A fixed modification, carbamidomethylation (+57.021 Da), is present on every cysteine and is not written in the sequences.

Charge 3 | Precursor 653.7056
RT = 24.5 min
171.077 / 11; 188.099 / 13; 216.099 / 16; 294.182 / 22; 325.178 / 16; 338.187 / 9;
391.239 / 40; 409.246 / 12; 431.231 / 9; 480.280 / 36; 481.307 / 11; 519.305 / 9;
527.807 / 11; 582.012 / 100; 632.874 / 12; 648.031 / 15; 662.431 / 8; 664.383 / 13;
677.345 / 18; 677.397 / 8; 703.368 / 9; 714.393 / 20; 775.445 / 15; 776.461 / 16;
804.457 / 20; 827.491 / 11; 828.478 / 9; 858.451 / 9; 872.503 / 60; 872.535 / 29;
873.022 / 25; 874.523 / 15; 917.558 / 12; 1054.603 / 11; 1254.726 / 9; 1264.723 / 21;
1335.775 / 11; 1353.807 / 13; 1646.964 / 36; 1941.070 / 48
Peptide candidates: {"NTPPTLAPIGGILSHVPFK": "almost certain"}
Modified residues: none; Mass error: -2.0 ppm; Matched intensity: 59%; Bond coverage: 10 of 18; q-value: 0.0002; Measured neutral mass: 1958.095 Da; Stretches of unproven order: N1-T2, T5-L6, P8-I9, G10-I12, S14-V16, F18-K19
What each peak is:
ion	m/z
y17(3+)	582.01
y17(2+)	872.50
y3	391.24
internal PPTLA	480.28
y16	1646.96
y2	294.18
y12	1264.72
y6	714.39
b2	216.10
prec-NH3(3+)	648.03
y15(2+)	775.45
a2	188.10
internal PPTL	409.25
y12(2+)	632.87
y13	1335.78
y10	1054.60
y7	827.49
y10(2+)	527.81

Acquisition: Conditions of this sample: organism: Mycobacterium bovis BCG; medium: Sauton medium; extract: SDS-PAGE gel band, in-gel trypsin digest. The sample was digested using trypsin. Run on TripleTOF 5600.